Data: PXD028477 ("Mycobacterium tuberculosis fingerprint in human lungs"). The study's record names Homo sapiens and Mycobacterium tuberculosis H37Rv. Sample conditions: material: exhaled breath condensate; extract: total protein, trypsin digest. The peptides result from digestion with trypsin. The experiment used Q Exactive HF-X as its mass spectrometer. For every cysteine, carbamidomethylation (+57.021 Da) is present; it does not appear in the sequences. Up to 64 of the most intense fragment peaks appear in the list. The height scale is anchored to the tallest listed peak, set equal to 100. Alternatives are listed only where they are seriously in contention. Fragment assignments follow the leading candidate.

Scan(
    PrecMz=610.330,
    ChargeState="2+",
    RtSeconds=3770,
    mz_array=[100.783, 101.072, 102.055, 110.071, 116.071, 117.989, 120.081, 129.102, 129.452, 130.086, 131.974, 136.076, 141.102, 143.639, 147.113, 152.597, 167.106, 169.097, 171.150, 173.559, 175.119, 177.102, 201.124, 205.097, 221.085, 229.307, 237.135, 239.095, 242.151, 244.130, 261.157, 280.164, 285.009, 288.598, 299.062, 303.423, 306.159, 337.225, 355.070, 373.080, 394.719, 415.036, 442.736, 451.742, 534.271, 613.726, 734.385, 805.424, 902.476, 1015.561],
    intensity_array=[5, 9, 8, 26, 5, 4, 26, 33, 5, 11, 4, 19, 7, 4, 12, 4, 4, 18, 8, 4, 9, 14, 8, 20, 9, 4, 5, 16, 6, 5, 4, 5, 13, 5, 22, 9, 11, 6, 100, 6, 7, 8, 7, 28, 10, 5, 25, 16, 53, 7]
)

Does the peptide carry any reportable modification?
None.

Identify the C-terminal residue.
Arginine (R)

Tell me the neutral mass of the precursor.
1218.645 Da = 2 × (m/z − 1.00728).

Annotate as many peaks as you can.
102.055: imm(E), 120.081: imm(F), 175.119: y1+, 177.102: a2+, 205.097: b2+, 306.159: y2+, 442.736: y8-H2O++, 451.742: y8++, 534.271: y4+, 734.385: y6+, 805.424: y7+, 902.476: y8+, 1015.561: y9+

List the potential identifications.
GFLPASLVEMR
How sure: 99%

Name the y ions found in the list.
y1, y2, y4, y6, y7, y8 and y9.

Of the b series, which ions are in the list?
b2.